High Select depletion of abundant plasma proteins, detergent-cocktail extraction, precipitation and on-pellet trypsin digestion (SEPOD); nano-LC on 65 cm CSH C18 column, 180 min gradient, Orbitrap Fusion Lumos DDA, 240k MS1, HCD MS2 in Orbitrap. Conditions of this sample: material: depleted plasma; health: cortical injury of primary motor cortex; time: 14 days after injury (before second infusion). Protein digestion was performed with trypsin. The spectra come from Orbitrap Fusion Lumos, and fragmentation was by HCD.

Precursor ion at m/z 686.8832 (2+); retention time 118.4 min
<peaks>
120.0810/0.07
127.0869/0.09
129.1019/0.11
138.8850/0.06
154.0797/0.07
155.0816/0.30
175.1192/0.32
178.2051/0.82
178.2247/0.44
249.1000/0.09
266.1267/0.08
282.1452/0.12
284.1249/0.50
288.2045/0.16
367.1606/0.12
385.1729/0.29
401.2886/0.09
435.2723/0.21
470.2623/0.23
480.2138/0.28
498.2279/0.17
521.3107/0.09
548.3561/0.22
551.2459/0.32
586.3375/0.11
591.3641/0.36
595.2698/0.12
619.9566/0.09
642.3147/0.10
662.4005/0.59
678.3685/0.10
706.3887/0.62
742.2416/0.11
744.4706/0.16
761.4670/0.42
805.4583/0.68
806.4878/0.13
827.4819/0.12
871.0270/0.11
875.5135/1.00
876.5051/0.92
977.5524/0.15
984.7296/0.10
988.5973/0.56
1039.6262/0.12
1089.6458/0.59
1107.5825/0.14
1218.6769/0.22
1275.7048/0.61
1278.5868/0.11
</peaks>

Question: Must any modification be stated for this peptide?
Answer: No modification to report.

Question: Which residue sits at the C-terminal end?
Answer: Arginine [R].

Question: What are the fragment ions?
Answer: 175.12 y1 | 288.20 y2 | 401.29 y3 | 548.36 y4 | 662.40 y5 | 761.47 y6 | 875.51 y7 | 988.60 y8 | 1089.65 y9 | 1218.68 y10 | 1275.70 y11 | 155.08 b2 | 284.12 b3 | 385.17 b4 | 367.16 b4-18 | 595.27 b6-17 | 127.09 a2 | 678.37 parent-17^2 | 120.08 Imm-F

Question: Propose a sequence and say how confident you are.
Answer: PGETLNVNFLLR 0.99

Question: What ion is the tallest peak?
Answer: Assignment for m/z 875.5135: y7, i.e. the last 7 residues (NVNFLLR), charge 1+.

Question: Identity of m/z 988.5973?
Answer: The peak at m/z 988.5973 belongs to y8, i.e. the last 8 residues (LNVNFLLR), charge 1+.

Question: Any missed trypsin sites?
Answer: No, none.